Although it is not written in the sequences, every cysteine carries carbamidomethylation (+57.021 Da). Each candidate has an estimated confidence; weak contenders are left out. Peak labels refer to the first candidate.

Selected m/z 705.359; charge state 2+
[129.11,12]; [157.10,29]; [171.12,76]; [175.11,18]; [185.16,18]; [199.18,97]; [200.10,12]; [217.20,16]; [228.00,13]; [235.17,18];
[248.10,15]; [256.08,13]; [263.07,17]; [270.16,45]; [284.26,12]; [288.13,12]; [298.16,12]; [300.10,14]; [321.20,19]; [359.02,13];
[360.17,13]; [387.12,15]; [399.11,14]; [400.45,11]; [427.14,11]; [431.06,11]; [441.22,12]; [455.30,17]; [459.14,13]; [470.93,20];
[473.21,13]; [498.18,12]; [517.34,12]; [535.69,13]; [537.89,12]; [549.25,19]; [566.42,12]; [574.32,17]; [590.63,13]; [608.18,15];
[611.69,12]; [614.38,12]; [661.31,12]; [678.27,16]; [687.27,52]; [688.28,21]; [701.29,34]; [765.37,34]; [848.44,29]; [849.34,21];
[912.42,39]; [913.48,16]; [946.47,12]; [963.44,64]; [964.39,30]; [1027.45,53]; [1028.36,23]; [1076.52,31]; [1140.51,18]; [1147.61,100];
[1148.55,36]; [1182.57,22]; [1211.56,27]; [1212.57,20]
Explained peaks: 175.11 -> y1; 288.13 -> y2; 549.25 -> y4; 678.27 -> y5; 765.37 -> y6; 912.42 -> y7; 1027.45 -> y8; 1140.51 -> y9; 1211.56 -> y10; 199.18 -> b2; 270.16 -> b3; 498.18 -> b5; 157.10 -> y1-H2O; 661.31 -> y5-NH3; 171.12 -> a2; 913.48 -> y7 isotope; 1028.36 -> y8 isotope; 1212.57 -> y10 isotope
What it could be:
- VVALDFSENM(+15.99)LR: 0.99
PTMs: oxidation on M10
Theoretical neutral mass: 1408.7021 Da
Explained intensity: 38%
Protein match: Methyltransferase type 11 domain-containing protein (LOC101254310, A0A3Q7I0I6)
Organism: Solanum lycopersicum
Observed mass: 1408.703 Da
Residues the ladder does not order: N9-M10

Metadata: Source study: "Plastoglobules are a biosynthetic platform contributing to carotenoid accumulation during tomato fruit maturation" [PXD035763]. In terms of species, the sample is from Solanum lycopersicum. Experimental condition: strain: Micro-Tom; material: fruit plastoglobules. Digestion: trypsin. MS instrument: Orbitrap Exploris 480. Fragments were measured at unit resolution, so match them within 0.5 m/z.